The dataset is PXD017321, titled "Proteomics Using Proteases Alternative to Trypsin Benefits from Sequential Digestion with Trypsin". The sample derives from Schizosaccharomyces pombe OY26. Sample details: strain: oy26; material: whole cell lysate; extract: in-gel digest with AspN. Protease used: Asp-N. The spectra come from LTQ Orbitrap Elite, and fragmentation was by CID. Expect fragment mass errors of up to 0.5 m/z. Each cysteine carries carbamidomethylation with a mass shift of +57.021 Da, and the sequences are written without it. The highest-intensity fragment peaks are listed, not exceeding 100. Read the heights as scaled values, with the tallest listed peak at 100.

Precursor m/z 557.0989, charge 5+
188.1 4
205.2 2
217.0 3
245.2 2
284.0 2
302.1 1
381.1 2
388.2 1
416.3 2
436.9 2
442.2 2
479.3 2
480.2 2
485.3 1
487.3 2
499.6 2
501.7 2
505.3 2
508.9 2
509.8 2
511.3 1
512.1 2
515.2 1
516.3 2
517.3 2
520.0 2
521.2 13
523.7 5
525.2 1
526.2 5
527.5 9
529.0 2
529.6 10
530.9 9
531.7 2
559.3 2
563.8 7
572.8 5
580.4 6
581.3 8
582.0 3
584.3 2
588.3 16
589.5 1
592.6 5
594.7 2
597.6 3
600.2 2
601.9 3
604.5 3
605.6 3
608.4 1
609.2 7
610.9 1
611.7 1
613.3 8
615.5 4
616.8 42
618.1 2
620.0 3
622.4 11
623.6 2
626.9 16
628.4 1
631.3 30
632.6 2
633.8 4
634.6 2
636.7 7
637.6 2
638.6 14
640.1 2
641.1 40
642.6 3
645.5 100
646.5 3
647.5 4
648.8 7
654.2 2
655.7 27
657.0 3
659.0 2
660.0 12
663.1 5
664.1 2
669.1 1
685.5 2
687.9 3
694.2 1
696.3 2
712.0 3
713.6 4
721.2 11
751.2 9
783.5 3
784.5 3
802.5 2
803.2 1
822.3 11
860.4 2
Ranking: {"DEAQSKRGILTLKYPIEHGIVNNW": "95%"}
Modified residues: none | Precursor error: -1.0 ppm | Matched intensity: 28% | Bond coverage: 4 of 23 | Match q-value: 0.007 | Order taken from the database: D1-E2, A3-K13, P15-G19, I20-W24
Identified fragments:
b2 245.2
a6 or y16-H2O+++ 631.3
y5 645.5
y5 isotope 646.5
b13++ 721.2
y19+++ or b20+++ 751.2
b14++ 802.5
y7-NH3 822.3